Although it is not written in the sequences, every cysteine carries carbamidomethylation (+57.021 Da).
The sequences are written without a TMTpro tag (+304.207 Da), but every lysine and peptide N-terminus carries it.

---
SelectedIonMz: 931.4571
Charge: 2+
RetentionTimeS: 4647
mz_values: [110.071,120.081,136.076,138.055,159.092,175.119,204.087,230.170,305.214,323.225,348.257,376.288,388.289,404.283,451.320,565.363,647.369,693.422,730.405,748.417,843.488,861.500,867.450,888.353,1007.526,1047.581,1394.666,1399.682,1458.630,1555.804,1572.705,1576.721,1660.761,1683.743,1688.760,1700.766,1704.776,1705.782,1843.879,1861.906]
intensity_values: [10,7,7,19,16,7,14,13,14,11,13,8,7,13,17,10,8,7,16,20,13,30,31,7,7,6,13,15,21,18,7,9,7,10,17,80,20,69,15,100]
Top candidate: unidentified

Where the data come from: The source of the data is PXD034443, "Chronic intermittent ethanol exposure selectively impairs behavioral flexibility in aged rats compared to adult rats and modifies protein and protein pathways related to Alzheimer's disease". Origin (species): Rattus norvegicus. Experimental condition: material: hippocampus; time: young adult (8 weeks old at start); tmt mix: ethanol gavage and water gavage rats; fraction: 24. Digestion was done with trypsin. Analysis was carried out on Q Exactive HF.